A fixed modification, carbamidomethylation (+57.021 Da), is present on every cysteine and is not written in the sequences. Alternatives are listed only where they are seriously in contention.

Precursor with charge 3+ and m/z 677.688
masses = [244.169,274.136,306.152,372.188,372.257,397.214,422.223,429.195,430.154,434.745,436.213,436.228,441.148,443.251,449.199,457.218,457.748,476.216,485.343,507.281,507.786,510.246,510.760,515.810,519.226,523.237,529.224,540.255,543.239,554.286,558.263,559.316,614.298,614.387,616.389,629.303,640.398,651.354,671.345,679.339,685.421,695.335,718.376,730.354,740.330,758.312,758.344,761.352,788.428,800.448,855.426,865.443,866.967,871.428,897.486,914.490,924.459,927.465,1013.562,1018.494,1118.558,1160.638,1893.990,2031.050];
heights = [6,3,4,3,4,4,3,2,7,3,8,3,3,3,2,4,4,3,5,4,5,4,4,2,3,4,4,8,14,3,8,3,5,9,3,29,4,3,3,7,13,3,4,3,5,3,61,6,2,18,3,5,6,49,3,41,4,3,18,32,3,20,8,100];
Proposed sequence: HYGVTAELFVNDAELKPK 99%
Modified residues: none | Elemental formula: C93H143N23O28 | Calculated monoisotopic mass: 2030.0473 Da | Backbone bonds with an ion: 13 of 17 | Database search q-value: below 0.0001 | From protein: Tetratricopeptide TPR_2 repeat protein (Amuc_1240, B2URI0) | Protein's organism: Akkermansia muciniphila | Neutral mass: 2030.042 Da | Order taken from the database: Y2-V4, K16-K18
Peak assignments: [(306.15, "b6-18^2"), (372.26, "y3"), (429.20, "internal-DAEL"), (430.15, "internal-NDAE"), (436.21, "b8^2"), (457.22, "b4"), (457.75, "y8^2"), (476.22, "internal-FVND"), (485.34, "y4"), (507.28, "y9^2"), (507.79, "y9^2 iso1"), (540.26, "b5-18"), (558.26, "b5"), (614.39, "y5"), (629.30, "b6"), (685.42, "y6"), (730.35, "a7"), (740.33, "b7-18"), (758.34, "b7"), (800.45, "y7"), (871.43, "b8"), (914.49, "y8"), (1013.56, "y9"), (1018.49, "b9"), (1160.64, "y10"), (1893.99, "y17"), (2031.05, "precursor")]

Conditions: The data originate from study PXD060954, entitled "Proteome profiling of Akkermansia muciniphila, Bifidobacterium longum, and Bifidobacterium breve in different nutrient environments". The sample was prepared from Akkermansia muciniphila ATCC BAA-835. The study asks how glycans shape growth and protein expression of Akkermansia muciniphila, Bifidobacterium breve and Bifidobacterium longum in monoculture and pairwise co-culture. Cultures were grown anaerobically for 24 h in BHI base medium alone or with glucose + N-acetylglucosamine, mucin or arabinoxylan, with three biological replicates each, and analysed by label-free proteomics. Conditions of this sample: strain: ATCC BAA-835; treatment: monoculture; medium: BHI base medium; material: cell pellet; time: 24 h. The peptides result from digestion with trypsin. Analysis was carried out on timsTOF Pro.